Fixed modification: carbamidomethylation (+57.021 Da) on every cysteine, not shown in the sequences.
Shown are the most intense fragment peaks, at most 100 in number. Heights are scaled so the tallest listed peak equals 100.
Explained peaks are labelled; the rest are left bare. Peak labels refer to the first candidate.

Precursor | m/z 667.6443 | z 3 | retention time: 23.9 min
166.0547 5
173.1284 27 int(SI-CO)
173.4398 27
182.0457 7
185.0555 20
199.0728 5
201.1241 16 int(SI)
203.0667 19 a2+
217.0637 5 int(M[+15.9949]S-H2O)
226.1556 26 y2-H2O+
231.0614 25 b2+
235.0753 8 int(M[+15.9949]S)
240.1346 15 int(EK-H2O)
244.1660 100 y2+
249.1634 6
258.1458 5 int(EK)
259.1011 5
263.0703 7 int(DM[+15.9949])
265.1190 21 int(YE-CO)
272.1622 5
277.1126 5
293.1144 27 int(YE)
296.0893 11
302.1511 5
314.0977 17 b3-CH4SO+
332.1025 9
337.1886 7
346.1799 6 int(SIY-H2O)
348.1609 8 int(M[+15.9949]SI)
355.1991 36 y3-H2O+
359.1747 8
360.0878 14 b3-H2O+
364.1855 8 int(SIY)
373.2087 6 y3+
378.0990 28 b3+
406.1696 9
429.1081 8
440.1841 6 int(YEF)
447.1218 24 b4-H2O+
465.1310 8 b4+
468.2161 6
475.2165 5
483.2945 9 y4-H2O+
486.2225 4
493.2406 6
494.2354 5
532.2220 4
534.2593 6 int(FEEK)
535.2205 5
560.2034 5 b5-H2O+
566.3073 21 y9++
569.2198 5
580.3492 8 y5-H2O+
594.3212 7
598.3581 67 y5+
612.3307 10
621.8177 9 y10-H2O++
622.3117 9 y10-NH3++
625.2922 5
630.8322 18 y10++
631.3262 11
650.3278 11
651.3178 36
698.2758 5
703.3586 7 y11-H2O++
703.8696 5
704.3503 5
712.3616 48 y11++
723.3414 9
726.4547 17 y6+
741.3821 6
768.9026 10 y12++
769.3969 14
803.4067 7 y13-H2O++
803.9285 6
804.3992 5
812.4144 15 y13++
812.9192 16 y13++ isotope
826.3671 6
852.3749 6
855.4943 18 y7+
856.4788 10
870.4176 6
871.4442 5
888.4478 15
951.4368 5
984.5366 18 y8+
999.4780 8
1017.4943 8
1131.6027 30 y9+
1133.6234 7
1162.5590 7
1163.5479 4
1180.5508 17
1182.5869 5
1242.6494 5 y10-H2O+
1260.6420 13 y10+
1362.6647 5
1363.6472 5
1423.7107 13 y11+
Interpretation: DDM[+15.9949]SIYEFEEKPKEPK
Confidence: near certain, 99%
Alternatives: none found
Mods: oxidation on M3
Precursor mass error: +1.3 ppm
Matched intensity: 66%
Bonds covered: 12 of 15
Protein match: Glucose-1-phosphate adenylyltransferase (glgC, Q8RF63)
Organism: Fusobacterium nucleatum
Order not fixed by the main ion series: P12-K13, P15-K16

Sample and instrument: The sample analysed here came from Fusobacterium nucleatum subsp. nucleatum ATCC 23726. The sample: strain: ATCC 23726. Peptides were generated by digestion with trypsin. MS2 spectra: HCD, acquired on Orbitrap Fusion.